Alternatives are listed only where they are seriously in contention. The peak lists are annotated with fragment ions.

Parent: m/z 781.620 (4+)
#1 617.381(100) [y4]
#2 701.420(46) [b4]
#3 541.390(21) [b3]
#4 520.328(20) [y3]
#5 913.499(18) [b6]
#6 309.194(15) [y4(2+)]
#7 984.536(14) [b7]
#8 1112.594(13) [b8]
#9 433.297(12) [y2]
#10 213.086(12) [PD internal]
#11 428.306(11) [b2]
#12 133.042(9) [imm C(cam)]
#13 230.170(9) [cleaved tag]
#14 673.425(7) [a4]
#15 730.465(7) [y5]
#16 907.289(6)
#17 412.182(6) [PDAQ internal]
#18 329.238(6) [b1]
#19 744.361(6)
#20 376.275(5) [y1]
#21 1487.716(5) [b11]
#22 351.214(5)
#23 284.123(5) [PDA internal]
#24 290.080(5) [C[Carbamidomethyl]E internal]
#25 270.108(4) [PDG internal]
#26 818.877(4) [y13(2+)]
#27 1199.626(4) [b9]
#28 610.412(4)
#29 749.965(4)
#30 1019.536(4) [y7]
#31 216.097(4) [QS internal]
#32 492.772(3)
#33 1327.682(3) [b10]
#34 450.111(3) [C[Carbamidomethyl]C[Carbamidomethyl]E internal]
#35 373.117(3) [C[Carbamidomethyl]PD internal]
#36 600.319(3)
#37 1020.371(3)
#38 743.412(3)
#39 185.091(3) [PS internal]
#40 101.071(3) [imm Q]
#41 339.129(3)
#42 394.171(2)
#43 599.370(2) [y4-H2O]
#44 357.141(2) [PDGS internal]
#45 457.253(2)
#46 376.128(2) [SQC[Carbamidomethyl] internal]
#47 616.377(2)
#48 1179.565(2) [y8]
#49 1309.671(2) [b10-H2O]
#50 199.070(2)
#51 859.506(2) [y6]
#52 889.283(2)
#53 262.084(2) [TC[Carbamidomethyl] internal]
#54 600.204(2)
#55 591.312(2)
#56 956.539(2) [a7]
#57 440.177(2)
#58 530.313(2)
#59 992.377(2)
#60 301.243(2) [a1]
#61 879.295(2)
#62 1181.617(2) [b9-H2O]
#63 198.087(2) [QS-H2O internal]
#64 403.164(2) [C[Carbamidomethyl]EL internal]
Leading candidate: [TMT6plex]-VVLC[Carbamidomethyl]PDAQSQC[Carbamidomethyl]PDGSTC[Carbamidomethyl]C[Carbamidomethyl]ELPSGK[TMT6plex]
Match probability: 99%
Modified residues: a TMT 6/10/11-plex tag on the N-terminus, carbamidomethylation on C4, carbamidomethylation on C11, carbamidomethylation on C17, carbamidomethylation on C18 and a TMT 6/10/11-plex tag on K24; Chemical formula: C122[13C]8H213N33[15N]2O45S4; Matched intensity: 87%; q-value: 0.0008; Species: Felis catus; Measured neutral mass: 3122.451 Da

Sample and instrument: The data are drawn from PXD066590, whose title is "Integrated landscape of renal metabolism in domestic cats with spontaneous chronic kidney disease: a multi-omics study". The sample comes from Felis catus. Sample details: material: kidney cortex. Proteins were digested with trypsin. Spectra were acquired on Orbitrap Fusion Lumos.